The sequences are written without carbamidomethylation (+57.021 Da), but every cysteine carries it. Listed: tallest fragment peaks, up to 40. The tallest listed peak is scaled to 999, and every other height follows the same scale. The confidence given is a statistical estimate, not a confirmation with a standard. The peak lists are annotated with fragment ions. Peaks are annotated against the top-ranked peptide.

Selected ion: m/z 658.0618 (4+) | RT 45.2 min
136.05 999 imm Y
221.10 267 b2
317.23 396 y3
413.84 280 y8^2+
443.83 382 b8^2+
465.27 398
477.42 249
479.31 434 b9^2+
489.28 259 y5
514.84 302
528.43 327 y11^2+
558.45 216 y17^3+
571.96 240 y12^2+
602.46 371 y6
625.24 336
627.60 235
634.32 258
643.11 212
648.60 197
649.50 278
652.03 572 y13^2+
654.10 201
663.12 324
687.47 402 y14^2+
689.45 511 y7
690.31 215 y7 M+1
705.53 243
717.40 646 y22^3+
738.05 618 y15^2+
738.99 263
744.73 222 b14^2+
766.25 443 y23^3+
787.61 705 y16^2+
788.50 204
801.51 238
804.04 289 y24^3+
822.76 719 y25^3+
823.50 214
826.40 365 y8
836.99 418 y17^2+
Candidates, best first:
1. YGLM[+15.9949]GPNHAVVTACSTGAHSIGDAAR | secure
Modifications: oxidation on M4; Calculated mass: 2628.2173 Da; Share of listed intensity explained: 71%; Bonds covered: 17 of 25; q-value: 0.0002; Order taken from the database: G5-H8, T16-A18, G22-D23, A24-R26

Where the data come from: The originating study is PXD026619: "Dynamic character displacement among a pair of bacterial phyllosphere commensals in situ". The study's record names Rhizobium sp. Leaf68 and Sphingomonas sp. Leaf257. Two leaf commensal bacteria, Sphingomonas Leaf257 and Rhizobium Leaf68, were recovered from Arabidopsis phyllosphere after mono- or co-colonization and their proteomes compared. Growth on agar served as a reference to in planta conditions. The aim was to test whether co-occurrence shifts proteome allocation. The protease here was trypsin. Mass spectrometer Orbitrap Fusion, fragmentation HCD. Expect fragment mass errors of up to 0.5 m/z.